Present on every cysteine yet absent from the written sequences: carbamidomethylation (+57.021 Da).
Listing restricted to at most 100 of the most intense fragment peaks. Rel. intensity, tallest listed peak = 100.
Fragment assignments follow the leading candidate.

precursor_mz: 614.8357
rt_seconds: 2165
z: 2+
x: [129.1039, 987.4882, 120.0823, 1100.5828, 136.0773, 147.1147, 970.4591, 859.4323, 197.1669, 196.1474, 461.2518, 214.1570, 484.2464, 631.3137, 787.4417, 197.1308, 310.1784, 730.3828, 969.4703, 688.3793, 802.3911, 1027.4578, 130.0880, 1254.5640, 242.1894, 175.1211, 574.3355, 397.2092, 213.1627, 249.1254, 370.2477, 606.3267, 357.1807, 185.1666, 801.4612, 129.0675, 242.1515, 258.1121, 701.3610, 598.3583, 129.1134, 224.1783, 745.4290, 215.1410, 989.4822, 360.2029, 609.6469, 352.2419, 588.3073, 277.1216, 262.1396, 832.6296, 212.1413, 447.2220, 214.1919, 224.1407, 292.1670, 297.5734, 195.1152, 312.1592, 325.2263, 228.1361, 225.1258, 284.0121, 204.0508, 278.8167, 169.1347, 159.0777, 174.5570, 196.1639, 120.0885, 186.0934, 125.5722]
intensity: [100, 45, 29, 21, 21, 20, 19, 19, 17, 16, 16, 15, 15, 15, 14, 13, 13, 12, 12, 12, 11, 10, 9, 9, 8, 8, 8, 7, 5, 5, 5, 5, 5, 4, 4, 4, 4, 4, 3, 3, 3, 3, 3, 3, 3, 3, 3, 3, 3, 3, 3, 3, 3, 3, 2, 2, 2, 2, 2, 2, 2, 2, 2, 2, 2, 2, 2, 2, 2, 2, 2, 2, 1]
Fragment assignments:
147.1147,y1 +K
310.1784,y2 +Y
397.2092,y3 +S
484.2464,y4 +S
631.3137,y5 +F
730.3828,y6 +V
859.4323,y7 +E
987.4882,y8 +Q
1100.5828,y9 +I
242.1894,b2 +KI
370.2477,b3 +Q
598.3583,b5 +EV
745.4290,b6 +F
129.1039,y1-H2O
130.0880,y1-NH3
292.1670,y2-H2O
357.1807,y6-NH3++
969.4703,y8-H2O
970.4591,y8-NH3
224.1783,b2-H2O
352.2419,b3-H2O
214.1919,a2
606.3267,prec-NH3++
214.1570,int. IQ-CO
242.1515,int. IQ
258.1121,int. QE
120.0823,imm F
136.0773,imm Y
Match: KIQEVFSSYK (0.99)
PTMs: none
Chemical formula: C57H89N13O17
Precursor error: +5.6 ppm
Share of listed intensity explained: 65%
Cleavages seen: 9 of 9
Neutral mass: 1227.657 Da

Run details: Origin (species): Homo sapiens. Peptides were fragmented with HCD.